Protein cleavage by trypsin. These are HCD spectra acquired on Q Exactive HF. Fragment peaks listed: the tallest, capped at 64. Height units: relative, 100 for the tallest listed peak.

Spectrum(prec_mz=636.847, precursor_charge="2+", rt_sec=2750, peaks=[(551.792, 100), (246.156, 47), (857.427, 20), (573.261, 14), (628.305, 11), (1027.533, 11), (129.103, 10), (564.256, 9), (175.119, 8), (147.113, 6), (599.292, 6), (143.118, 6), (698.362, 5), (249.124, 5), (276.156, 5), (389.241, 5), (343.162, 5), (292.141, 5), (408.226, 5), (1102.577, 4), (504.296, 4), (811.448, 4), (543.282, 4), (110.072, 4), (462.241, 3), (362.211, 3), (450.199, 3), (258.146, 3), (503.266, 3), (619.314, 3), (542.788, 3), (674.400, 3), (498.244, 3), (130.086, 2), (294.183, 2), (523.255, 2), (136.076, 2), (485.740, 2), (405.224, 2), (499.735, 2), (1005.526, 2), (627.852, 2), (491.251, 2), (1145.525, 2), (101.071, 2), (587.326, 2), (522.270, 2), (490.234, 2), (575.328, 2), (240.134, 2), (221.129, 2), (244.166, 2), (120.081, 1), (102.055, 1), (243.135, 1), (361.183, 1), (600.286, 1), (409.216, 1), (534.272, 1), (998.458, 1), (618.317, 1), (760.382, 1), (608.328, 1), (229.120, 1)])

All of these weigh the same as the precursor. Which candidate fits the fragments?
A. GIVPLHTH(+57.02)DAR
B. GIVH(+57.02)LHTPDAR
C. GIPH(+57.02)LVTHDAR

C, i.e. GIPH(+57.02)LVTHDAR. Count of matched b and y ions: 7 for A, 9 for B and 16 for C.

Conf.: 90%
Peak assignments: 175.12 [y1+], 246.16 [y2+], 361.18 [y3+], 498.24 [y4+], 599.29 [y5+], 698.36 [y6+], 811.45 [y7+], 1005.53 [y8+], 503.27 [y8++], 1102.58 [y9+], 551.79 [y9++], 608.33 [y10++], 462.24 [b4+], 575.33 [b5+], 674.40 [b6+], 1027.53 [b9+], 542.79 [y9-H2O++], 543.28 [y9-NH3++], 143.12 [a2+], 292.14 [internal PH(+57.02)], 405.22 [internal IPH(+57.02)], 504.30 [internal PH(+57.02)LV], 110.07 [Imm-H]